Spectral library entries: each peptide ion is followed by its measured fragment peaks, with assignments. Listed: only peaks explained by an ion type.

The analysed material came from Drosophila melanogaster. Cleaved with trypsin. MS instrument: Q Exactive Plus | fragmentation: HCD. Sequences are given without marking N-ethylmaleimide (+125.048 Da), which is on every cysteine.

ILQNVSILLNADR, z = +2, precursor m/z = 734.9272
175.119 23 y1
199.181 37 a2
200.139 12 internal LN-CO
227.176 20 b2
228.134 8 internal LN
242.150 8 internal LQ
243.109 15 internal QN
341.218 7 internal LLN
342.178 10 internal QNV
355.234 13 b3
356.193 6 internal LQN
455.261 7 internal LQNV
469.278 12 b4
475.226 17 y4
551.319 7 b5-NH3
568.346 11 b5
588.310 23 y5
612.839 18 y11-H2O(2+)
701.395 38 y6
814.480 19 y7
901.510 100 y8
1000.579 23 y9
1114.622 40 y10
1225.644 9 y11-NH3
1242.681 20 y11
Est. probability: 0.99

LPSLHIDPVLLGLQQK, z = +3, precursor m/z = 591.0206
129.102 59 y1-H2O
130.087 26 y1-NH3
143.118 53 internal LG-CO
147.113 37 y1
169.134 23 internal PV-CO
171.113 37 internal LG
183.150 25 a2
197.129 16 internal PV
199.181 50 internal LL-CO
201.124 16 internal SL
211.144 16 b2
227.175 22 internal LL
258.146 16 y2-NH3
388.719 21 b7(2+)
437.246 21 b8(2+)
486.780 16 b9(2+)
548.319 17 b5
573.336 100 y5
663.347 25 internal PSLHID
686.420 66 y6
758.417 19 b7-H2O
776.432 35 b7
799.504 58 y7
972.552 58 b9
1085.638 33 b10
Est. probability: 0.98

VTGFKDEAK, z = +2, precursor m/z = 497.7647
72.082 86 imm V
74.061 6 imm T
84.081 23 imm K-NH3
120.081 4 imm F
129.102 39 y1-H2O
130.087 14 y1-NH3
147.113 28 y1
173.129 57 a2
183.113 7 b2-H2O
201.124 37 b2
218.150 42 y2
240.134 6 b3-H2O
329.182 7 y3-H2O
347.193 8 y3
369.195 4 y6(2+)
397.706 29 y7(2+)
439.225 6 y8-H2O(2+)
448.230 100 y8(2+)
462.221 7 y4
488.759 20 prec-H2O(2+)
590.316 7 y5
737.386 6 y6
777.380 12 b7
794.405 59 y7
895.453 18 y8
Est. probability: 0.99

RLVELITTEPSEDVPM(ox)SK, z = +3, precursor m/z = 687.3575
167.082 10 internal PS-H2O
185.092 25 internal PS
314.135 13 internal EPS
362.740 10 b6(2+)
404.259 12 b7-H2O(2+)
414.235 23 y4-CH4SO
429.161 18 internal PSED
454.782 17 b8-H2O(2+)
478.233 78 y4
498.304 10 b4
503.232 86 y9(2+)
577.301 18 y5
611.388 60 b5
692.329 15 y6
724.472 58 b6
807.508 19 b7-H2O
821.372 12 y7
825.521 22 b7
908.407 22 y8
908.556 25 b8-H2O
926.567 21 b8
941.458 27 y9-CH4SO
1005.455 100 y9
1027.619 17 a9
1055.609 71 b9
Est. probability: 0.99